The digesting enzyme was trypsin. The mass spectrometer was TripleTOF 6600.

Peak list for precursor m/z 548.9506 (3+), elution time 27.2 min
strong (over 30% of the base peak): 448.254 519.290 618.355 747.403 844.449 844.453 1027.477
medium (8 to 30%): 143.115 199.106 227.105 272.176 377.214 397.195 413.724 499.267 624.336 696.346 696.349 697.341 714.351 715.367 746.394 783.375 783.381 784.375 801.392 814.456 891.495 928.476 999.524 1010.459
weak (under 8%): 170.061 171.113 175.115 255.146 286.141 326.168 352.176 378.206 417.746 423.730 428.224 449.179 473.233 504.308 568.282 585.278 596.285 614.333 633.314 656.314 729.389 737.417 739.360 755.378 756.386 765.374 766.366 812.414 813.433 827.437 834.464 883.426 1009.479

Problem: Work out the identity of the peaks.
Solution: [(171.113, "internal VA"), (272.176, "a2"), (286.141, "internal TSP"), (326.168, "internal PEV"), (377.214, "y3"), (413.724, "y8-H2O 2+"), (428.224, "b3"), (448.254, "y4"), (499.267, "b4"), (519.290, "y5"), (596.285, "b5-NH3"), (618.355, "y6"), (696.346, "b6-H2O"), (697.341, "b6-NH3"), (714.351, "b6"), (729.389, "y7-H2O"), (747.403, "y7"), (783.381, "b7-H2O"), (784.375, "b7-NH3"), (801.392, "b7"), (827.437, "y8-NH3"), (844.453, "y8"), (1009.479, "b9-H2O"), (1010.459, "b9-NH3"), (1027.477, "b9")]

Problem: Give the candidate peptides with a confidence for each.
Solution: WLQANTSPEVAATTR [0.99]

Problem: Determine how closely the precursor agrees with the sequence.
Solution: The mass error is +2.0 ppm, as the calculated m/z is 548.9495.